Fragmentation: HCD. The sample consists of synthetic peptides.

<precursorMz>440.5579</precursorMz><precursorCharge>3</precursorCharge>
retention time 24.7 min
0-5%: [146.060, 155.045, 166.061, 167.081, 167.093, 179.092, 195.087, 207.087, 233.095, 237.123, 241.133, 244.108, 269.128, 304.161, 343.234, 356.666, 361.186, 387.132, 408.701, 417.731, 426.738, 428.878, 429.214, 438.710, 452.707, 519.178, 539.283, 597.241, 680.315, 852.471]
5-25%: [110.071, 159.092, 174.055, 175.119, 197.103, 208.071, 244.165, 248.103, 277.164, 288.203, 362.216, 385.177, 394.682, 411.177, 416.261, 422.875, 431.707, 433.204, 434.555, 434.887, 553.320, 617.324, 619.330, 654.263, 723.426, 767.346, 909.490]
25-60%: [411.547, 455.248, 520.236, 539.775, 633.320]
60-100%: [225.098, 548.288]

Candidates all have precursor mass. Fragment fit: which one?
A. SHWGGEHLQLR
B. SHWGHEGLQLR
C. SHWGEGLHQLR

C. The counts of b and y ions that match are 12 for A, 11 for B and 18 for C.

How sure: firm, 99%
Assigned peaks: 175.119 is y1; 288.203 is y2; 416.261 is y3; 553.320 is y4; 277.164 is y4^2; 723.426 is y6; 362.216 is y6^2; 852.471 is y7; 426.738 is y7^2; 909.490 is y8; 455.248 is y8^2; 548.288 is y9^2; 411.547 is y10^3; 225.098 is b2; 411.177 is b3; 597.241 is b5; 654.263 is b6; 767.346 is b7; 452.707 is b8^2; 417.731 is y7-H2O^2; 539.283 is y9-H2O^2; 539.775 is y9-NH3^2; 207.087 is b2-H2O; 197.103 is a2; 434.555 is precursor-H2O^3; 434.887 is precursor-NH3^3; 244.108 is int(WG); 110.071 is imm. H; 159.092 is imm. W